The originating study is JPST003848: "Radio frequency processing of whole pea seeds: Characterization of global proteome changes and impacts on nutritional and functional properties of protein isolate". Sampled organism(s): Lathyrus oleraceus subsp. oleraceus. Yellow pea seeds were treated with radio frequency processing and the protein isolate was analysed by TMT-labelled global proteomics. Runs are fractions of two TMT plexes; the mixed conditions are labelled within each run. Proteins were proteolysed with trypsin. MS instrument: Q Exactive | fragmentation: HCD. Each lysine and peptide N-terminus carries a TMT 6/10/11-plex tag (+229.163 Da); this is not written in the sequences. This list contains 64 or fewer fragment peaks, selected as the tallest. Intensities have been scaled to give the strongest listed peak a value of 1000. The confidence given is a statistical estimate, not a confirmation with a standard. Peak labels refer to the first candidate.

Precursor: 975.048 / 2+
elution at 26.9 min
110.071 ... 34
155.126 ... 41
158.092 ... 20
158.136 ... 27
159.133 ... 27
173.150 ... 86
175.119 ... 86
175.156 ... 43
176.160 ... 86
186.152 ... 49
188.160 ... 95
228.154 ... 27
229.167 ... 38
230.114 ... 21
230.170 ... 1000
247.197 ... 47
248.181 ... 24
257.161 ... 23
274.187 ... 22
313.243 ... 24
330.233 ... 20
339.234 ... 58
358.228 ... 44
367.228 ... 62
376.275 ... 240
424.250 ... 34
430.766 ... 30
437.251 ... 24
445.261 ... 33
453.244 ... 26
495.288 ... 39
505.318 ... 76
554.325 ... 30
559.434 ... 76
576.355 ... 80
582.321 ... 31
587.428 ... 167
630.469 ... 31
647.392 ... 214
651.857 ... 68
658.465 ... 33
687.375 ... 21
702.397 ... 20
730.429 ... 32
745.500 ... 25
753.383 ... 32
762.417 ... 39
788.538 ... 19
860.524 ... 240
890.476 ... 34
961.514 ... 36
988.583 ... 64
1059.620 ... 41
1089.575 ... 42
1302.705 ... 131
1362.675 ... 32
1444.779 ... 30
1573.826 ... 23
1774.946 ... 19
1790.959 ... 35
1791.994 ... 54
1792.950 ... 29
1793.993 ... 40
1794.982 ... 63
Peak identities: 376.275: y1, 505.318: y2, 576.355: y3, 647.392: y4, 762.417: y5, 890.476: y6, 961.514: y7, 1089.575: y8, 1362.675: y11, 587.428: b1, 658.465: b2, 745.500: b3, 860.524: b4, 988.583: b5, 1059.620: b6, 1302.705: b8, 651.857: b8^2, 687.375: b9^2, 1444.779: b10, 1573.826: b11, 559.434: a1, 630.469: a2, 230.170: cleaved tag
Peptide matches:
1. KASDQAQDAAEK: 99%
Formula: C74[13C]12H144N19[15N]3O28
Calculated monoisotopic mass: 1948.0834 Da
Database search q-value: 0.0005
Neutral mass: 1948.081 Da
Residues whose order the peaks leave open: none